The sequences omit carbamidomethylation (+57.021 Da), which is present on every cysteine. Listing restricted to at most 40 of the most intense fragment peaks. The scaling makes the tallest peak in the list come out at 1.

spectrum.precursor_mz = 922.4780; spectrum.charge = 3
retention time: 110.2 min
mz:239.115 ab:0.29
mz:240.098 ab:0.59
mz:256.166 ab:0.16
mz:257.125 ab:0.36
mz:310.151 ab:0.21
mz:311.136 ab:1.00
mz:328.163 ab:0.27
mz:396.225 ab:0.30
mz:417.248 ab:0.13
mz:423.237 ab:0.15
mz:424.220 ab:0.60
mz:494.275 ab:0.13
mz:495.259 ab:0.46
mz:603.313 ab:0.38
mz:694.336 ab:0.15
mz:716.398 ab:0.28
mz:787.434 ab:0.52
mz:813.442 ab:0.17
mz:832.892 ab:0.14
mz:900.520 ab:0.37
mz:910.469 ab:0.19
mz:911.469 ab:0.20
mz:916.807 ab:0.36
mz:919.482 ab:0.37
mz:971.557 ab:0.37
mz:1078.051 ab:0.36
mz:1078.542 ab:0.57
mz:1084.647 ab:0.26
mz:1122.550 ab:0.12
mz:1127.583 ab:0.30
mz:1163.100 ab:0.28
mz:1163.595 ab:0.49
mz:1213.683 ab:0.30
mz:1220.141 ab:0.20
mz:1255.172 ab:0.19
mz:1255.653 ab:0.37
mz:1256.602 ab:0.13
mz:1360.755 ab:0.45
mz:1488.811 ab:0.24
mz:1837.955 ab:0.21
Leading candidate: QQALAVSTEPDHQFELALALGELER
Conf.: 0.99
Formula: C121H193N33O41
Calculated mass: 2764.4032 Da
Bonds covered: 17 of 24
Measured neutral mass: 2764.412 Da
What each peak is: y3 = 417.248, y5 = 603.313, y6 = 716.398, y7 = 787.434, y8 = 900.520, y9 = 971.557, y10 = 1084.647, y11 = 1213.683, y12 = 1360.755, y13 = 1488.811, y14 2+ = 813.442, y16 = 1837.955, y16 2+ = 919.482, y19 2+ = 1078.051, y20 2+ = 1127.583, y21 2+ = 1163.100, y23 2+ = 1255.172, b2 = 257.125, b3 = 328.163, b2-H2O = 239.115, b2-NH3 = 240.098, b3-H2O = 310.151, b3-NH3 = 311.136, b4-H2O = 423.237, b4-NH3 = 424.220, b5-H2O = 494.275, b5-NH3 = 495.259, b9-H2O = 910.469, b11-H2O = 1122.550, b13-H2O 2+ = 694.336, b15-NH3 2+ = 832.892, p-NH3 3+ = 916.807, int ALA = 256.166, b9-H2O isotope = 911.469, y21 2+ isotope = 1163.595

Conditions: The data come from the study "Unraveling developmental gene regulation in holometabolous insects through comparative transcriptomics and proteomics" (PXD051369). Material from Bombyx mori was analysed. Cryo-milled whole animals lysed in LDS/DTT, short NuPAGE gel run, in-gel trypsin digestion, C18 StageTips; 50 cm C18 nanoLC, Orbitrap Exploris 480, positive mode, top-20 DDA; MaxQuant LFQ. The sample: material: whole animal; time: pupa, day 3 post-pupation; stage: pupa. The protease used was trypsin. The instrument in this experiment was Orbitrap Exploris 480; ions were fragmented by HCD.